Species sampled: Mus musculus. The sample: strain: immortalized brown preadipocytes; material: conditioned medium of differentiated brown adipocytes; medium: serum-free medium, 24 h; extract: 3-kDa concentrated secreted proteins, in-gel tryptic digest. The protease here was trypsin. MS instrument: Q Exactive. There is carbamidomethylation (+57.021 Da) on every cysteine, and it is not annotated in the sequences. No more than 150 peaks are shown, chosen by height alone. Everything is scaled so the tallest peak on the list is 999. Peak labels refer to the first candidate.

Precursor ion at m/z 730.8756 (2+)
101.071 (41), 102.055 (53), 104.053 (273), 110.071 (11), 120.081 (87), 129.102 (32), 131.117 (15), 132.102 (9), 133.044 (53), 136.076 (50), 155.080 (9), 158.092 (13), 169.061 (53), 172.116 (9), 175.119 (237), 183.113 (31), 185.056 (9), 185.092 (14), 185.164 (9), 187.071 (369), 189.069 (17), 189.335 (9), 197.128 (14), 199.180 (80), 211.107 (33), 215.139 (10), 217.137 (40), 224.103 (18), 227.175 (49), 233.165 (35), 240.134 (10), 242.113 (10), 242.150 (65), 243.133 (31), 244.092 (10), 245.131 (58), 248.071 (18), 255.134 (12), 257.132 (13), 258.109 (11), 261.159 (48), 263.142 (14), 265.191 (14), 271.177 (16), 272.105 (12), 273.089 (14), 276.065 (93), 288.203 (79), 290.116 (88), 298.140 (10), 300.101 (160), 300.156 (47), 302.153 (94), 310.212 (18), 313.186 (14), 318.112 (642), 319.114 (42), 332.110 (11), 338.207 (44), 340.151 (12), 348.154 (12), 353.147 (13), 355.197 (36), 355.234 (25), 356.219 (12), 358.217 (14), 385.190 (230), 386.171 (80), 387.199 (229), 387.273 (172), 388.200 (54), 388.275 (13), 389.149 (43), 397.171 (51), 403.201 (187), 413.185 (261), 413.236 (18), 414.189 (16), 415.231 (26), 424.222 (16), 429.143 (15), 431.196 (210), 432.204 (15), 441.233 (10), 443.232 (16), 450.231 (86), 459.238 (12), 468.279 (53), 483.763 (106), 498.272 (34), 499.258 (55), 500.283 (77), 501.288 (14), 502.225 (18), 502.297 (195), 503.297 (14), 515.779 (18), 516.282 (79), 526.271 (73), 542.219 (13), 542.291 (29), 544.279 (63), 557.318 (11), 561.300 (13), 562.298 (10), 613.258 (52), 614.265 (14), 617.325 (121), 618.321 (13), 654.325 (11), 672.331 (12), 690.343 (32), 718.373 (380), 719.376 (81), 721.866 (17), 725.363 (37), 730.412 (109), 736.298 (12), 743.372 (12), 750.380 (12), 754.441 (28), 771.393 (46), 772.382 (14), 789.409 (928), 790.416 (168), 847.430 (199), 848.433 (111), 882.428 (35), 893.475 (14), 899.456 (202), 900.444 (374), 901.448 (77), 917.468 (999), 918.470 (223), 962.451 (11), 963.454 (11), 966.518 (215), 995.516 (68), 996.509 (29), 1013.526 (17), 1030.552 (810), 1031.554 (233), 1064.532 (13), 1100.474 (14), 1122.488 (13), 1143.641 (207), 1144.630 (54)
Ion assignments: 101.071: imm(Q), 102.055: a(1), 104.053: imm(M), 158.092: y(1)-NH3, 169.061: b(2)-H2O, 175.119: y(1), 187.071: b(2), 189.069: internal-GM, 199.180: internal-LL-CO, 217.137: internal-ML-CO, 227.175: internal-LL, 242.150: internal-LQ, 245.131: internal-ML, 271.177: y(2)-NH3, 288.203: y(2), 290.116: a(3), 300.101: b(3)-H2O, 302.153: internal-GML, 313.186: internal-LQA, 318.112: b(3), 319.114: b(3) iso1, 332.110: internal-TDD, 355.234: internal-LLQ, 358.217: internal-MLL, 387.273: y(3), 388.275: y(3) iso1, 403.201: a(4), 413.185: b(4)-H2O, 414.189: b(4)-H2O iso1, 431.196: b(4), 450.231: y(8)-H2O^2+, 459.238: y(8)^2+, 502.297: y(4), 503.297: y(4) iso1, 515.779: y(9)^2+, 516.282: a(5), 526.271: b(5)-H2O, 544.279: b(5), 617.325: y(5), 654.325: b(6)-H2O, 718.373: y(6), 719.376: y(6) iso1, 721.866: precursor-H2O^2+, 725.363: b(7)-H2O, 743.372: b(7), 771.393: y(7)-H2O, 772.382: y(7)-NH3, 789.409: y(7), 790.416: y(7) iso1, 899.456: y(8)-H2O, 900.444: y(8)-NH3, 901.448: y(8)-NH3 iso1, 917.468: y(8), 918.470: y(8) iso1, 1013.526: y(9)-NH3, 1030.552: y(9), 1031.554: y(9) iso1, 1143.641: y(10)
Proposed peptide: EGMLLQATDDVLR (0.99)
Modifications: none
Chemical formula: C61H105N17O22S
Backbone bonds with an ion: 11 of 12
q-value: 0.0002
From protein: Pentraxin-related protein PTX3 (Ptx3, P48759)
Position in protein: 70-82
Protein's organism: Mus musculus
Precursor neutral mass: 1459.737 Da
Stretches of unproven order: E1-G2